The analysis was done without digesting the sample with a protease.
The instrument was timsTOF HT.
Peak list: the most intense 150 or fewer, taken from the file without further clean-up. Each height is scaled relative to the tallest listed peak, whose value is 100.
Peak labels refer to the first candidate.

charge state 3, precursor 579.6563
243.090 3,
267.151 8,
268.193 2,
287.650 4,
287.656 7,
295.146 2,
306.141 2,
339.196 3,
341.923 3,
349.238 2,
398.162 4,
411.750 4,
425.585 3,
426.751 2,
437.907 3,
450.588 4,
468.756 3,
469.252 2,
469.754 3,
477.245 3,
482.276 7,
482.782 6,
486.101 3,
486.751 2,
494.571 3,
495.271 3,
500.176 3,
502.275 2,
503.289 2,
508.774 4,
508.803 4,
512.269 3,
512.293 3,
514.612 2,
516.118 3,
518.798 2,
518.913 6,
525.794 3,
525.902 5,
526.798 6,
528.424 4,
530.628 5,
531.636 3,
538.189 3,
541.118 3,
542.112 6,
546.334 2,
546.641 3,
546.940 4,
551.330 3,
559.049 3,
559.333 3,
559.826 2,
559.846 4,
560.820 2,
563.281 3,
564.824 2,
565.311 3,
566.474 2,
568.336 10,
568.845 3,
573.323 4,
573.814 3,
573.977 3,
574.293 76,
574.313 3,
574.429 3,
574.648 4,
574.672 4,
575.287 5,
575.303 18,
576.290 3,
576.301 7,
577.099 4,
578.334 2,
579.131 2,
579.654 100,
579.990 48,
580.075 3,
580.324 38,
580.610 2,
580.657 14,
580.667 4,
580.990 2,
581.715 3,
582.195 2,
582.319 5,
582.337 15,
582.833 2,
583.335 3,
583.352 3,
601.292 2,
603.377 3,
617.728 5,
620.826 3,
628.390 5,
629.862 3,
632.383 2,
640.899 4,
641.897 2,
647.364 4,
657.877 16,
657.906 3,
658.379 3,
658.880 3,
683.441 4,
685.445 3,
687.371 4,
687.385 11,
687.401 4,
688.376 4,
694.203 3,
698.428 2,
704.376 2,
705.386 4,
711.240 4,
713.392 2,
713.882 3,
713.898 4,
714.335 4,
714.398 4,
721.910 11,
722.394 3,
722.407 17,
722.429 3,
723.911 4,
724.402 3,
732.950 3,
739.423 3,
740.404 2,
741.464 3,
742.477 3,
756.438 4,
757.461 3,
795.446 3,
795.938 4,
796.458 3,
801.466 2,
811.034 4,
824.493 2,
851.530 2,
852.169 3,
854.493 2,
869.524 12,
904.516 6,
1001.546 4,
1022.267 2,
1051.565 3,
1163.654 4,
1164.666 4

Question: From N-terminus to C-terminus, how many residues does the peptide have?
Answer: Number of residues: 15.

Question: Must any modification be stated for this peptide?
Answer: Negative.

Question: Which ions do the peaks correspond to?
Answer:
477.245: y4
574.293: y5
287.650: y5 2+
687.385: y6
1001.546: y9
565.311: y10 2+
657.877: y12 2+
721.910: y13 2+
795.446: y14 2+
530.628: y14 3+
295.146: b2
469.252: b8 2+
525.794: b9 2+
1163.654: b10
582.337: b10 2+
713.392: y13-NH3 2+
573.323: b10-H2O 2+
573.814: b10-NH3 2+
722.394: b13-H2O 2+
267.151: a2
573.977: precursor-NH3 3+
579.654: precursor 3+
574.313: precursor-NH3 3+ 13C
574.648: precursor-NH3 3+ 13C2
579.990: precursor 3+ 13C
580.324: precursor 3+ 13C2
580.657: precursor 3+ 13C3
658.379: y12 2+ 13C
658.880: y12 2+ 13C2
722.407: y13 2+ 13C
1164.666: b10 13C

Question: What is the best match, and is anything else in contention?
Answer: FFQGKKNSLLPNSRT (very high)